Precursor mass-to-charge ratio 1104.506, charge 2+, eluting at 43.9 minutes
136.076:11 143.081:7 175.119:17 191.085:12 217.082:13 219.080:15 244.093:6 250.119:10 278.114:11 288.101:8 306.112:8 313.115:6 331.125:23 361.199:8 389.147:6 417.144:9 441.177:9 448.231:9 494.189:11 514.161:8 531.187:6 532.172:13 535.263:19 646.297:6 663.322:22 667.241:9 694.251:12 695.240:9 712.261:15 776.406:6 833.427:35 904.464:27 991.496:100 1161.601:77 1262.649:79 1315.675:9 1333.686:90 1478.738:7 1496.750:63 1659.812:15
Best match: SMSENYYATGLSAGIQSSWR
Match probability: 0.50
Could also be: SMSENYYATGISAGIQSSWR (0.50)
Peak labels, taking the likeliest candidate: y1 175.119, y2 361.199, y3 448.231, y4 535.263, y5 663.322, y6 776.406, y7 833.427, y8 904.464, y9 991.496, y11 1161.601, y12 1262.649, y13 1333.686, y14 1496.750, y15 1659.812, b2 219.080, b3 306.112, b6 712.261, y5-17 646.297, y13-18 1315.675, y14-18 1478.738, b3-18 288.101, b4-18 417.144, b5-18 531.187, b5-17 532.172, b6-18 694.251, b6-17 695.240, a2 191.085, a3 278.114, SE internal 217.082, EN internal 244.093, SEN-18 internal 313.115, SEN internal 331.125, NYY internal 441.177, SENY internal 494.189, immonium Y 136.076

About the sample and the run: Sample: Prevotella intermedia ATCC 25611 = DSM 20706. Sample conditions: strain: ATCC 25611; medium: brain-heart infusion and tryptic soy broth with hemin, vitamin K and cysteine; time: 24 h growth. Proteolysis: trypsin. Spectra from Orbitrap Fusion Lumos.